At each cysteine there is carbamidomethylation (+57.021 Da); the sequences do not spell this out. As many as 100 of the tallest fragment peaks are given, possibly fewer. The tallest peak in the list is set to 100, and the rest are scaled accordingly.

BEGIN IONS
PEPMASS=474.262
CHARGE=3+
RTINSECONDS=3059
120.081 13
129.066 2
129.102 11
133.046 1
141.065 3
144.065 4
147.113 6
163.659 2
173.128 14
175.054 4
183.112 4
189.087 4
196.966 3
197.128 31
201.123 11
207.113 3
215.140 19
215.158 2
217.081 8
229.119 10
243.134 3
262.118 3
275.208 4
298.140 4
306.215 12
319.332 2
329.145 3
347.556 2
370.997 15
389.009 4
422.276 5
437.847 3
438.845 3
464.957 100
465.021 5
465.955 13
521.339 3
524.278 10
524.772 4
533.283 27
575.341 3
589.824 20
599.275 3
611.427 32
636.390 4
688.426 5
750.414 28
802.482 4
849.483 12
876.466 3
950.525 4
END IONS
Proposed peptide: ELLDTVN[Deamidated]NVFKK (about even, 50%); else ELLDTVNN[Deamidated]VFKK (about even, 50%)
The site of the modification is ambiguous.
Neutral mass: 1419.764 Da
Ion assignments (best match): 120.08 = immonium F, 129.10 = y1-H2O, 147.11 = y1, 215.14 = a2, 243.13 = b2, 275.21 = y2, 329.15 = internal VN[Deamidated]N, 422.28 = y3, 521.34 = y4, 524.28 = y9-H2O²⁺, 524.77 = y9-NH3²⁺, 533.28 = y9²⁺, 589.82 = y10²⁺, 750.41 = y6, 849.48 = y7, 950.53 = y8

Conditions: The sample is from Homo sapiens. The proteins had been digested by trypsin. The fragmentation method was HCD.